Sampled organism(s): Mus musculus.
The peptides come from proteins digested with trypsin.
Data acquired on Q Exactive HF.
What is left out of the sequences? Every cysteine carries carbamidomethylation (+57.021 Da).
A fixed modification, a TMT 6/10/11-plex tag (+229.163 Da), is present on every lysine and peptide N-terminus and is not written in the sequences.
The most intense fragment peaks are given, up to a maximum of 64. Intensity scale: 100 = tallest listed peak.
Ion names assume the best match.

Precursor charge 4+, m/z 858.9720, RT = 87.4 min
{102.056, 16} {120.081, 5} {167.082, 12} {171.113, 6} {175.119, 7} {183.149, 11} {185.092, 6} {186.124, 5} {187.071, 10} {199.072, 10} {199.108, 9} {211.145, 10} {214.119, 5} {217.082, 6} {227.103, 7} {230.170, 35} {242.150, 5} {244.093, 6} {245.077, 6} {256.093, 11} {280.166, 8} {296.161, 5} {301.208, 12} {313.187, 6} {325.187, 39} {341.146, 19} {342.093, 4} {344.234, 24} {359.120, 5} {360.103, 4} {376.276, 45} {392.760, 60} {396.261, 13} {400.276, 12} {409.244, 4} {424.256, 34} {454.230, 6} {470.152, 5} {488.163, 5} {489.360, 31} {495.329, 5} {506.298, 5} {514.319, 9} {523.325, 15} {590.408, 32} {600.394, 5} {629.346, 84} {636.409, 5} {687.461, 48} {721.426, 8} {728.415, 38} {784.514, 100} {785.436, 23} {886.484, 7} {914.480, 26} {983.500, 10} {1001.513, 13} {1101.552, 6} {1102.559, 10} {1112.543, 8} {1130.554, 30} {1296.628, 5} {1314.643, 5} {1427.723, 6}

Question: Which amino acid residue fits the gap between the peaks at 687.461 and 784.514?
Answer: Delta = 97.053; match: proline (P) (residue mass 97.053).

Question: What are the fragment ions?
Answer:
y1	376.276
y2	489.360
y3	590.408
y4	687.461
y4^2	344.234
y5	784.514
y5^2	392.760
b1	301.208
b2	400.276
b3	514.319
b4	629.346
b5	728.415
b6	785.436
b7	914.480
b8	1001.513
b9	1130.554
b11	1314.643
b12	1427.723
b8-H2O	983.500
b9-H2O	1112.543
b11-H2O	1296.628
a7	886.484
a9	1102.559
PS-H2O internal	167.082
PT-CO internal	171.113
LP-CO internal	183.149
PS internal	185.092
VN-CO internal	186.124
GE internal	187.071
ES-H2O internal	199.072
PT internal	199.108
LP internal	211.145
VN internal	214.119
ES internal	217.082
EP internal	227.103
IQ internal	242.150
QD internal	244.093
DE internal	245.077
PPT internal	296.161
NVV internal	313.187
PLN internal	325.187
DDE-H2O internal	342.093
QDD internal	359.120
DDE internal	360.103
PPTI internal	409.244
PLNV internal	424.256
QDDE internal	488.163
PLNVV internal	523.325
PLNVVI internal	636.409
imm. E	102.056
intact tag	230.170

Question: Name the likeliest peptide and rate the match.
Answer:
1. AVNDVGESEPSLPLNVVIQDDEVPPTIK	0.99